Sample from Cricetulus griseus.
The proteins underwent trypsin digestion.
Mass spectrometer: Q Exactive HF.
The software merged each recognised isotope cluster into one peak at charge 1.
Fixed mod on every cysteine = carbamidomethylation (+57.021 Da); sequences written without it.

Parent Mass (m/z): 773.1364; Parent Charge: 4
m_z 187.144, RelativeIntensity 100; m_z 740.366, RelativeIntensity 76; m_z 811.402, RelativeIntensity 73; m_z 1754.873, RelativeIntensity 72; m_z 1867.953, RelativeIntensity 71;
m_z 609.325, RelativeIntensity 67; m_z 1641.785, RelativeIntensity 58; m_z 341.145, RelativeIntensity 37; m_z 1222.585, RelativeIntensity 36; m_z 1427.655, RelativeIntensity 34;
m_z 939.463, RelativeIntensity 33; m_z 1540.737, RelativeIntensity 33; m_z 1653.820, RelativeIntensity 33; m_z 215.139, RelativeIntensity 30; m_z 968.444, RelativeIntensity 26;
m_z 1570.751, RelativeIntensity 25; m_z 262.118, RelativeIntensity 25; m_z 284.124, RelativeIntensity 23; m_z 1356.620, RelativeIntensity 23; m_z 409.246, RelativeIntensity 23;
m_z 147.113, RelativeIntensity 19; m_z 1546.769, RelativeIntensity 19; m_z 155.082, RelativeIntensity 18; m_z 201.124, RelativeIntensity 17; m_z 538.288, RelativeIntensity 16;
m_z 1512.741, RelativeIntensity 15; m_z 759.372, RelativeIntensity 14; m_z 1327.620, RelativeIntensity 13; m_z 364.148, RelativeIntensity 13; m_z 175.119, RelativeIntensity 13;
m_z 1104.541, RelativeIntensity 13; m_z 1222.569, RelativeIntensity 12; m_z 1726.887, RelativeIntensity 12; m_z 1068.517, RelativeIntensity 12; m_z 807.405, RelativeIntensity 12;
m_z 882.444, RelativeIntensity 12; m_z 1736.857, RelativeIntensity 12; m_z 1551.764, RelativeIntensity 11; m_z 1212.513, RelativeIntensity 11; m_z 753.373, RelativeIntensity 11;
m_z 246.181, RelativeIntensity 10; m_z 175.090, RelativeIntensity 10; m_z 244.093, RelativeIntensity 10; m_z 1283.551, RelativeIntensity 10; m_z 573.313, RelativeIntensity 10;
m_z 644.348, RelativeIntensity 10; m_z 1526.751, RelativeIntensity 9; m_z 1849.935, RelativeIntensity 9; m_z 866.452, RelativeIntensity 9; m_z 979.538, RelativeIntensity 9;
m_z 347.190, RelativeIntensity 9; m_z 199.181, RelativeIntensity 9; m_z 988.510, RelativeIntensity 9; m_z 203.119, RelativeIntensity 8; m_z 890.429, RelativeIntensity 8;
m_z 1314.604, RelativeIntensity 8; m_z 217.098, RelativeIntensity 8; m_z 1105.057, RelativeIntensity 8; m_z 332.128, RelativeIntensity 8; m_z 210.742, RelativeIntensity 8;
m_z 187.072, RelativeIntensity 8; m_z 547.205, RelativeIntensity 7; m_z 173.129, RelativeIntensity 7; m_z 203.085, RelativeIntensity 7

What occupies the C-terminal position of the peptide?
The residue is lysine (K).

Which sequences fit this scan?
TITSQDDKPLNYGHALLPGEGAAMAEYVK (0.99)

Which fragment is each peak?
- 187.14: a2
- 740.37: y6
- 811.40: y7
- 1754.87: b16
- 1867.95: b17
- 609.33: y5
- 1641.79: b15
- 341.15: internal PGEG
- 1222.59: y12
- 939.46: y9
- 215.14: b2
- 1570.75: b14
- 284.12: internal PGE
- 409.25: y3
- 147.11: y1
- 155.08: internal PG
- 538.29: y4
- 364.15: internal AEY
- 1104.54: b21++
- 1726.89: a16
- 882.44: y8
- 1736.86: b16-H2O
- 246.18: y2
- 175.09: internal AM-CO
- 244.09: internal QD
- 1849.94: b17-H2O
- 332.13: internal MAE
- 187.07: internal GE
- 203.09: internal AM

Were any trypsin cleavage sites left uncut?
No, none.

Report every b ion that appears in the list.
b2, b14, b15, b16, b17 and b21.

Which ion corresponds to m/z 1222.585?
m/z 1222.585 represents y12, namely the last 12 residues (PGEGAAMAEYVK), charge 1+.